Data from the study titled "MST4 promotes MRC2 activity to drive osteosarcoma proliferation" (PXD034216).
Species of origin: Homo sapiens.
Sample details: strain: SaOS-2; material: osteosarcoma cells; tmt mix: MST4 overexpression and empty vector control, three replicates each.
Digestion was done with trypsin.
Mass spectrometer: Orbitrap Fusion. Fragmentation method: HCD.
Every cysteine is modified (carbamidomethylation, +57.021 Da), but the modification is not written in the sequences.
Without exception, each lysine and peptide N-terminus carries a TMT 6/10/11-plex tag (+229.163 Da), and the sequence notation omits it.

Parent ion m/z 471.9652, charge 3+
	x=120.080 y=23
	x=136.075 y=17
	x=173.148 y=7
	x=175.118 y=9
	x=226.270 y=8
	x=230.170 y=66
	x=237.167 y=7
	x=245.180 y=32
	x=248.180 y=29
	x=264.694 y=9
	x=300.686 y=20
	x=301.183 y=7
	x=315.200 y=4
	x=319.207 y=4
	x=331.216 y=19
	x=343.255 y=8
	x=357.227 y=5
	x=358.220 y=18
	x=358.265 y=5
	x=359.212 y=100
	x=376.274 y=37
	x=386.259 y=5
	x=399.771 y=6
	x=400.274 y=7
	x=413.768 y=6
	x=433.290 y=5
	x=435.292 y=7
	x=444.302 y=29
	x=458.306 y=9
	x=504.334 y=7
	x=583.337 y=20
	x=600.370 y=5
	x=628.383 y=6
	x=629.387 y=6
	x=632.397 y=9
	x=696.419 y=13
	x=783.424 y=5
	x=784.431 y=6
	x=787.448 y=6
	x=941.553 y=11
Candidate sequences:
#1 VRDLLDPK | 0.99
Modified residues: only the fixed ones
Theoretical neutral mass: 1412.8757 Da
Mass error: -1.4 ppm
Fragment assignments:
230.170  tag ion
376.274  y1
300.686  b3++
583.337  b3-NH3
696.419  b4-NH3
941.553  b6
237.167  y2++
413.768  b5++
600.370  b3
358.265  y1-H2O
357.227  b4++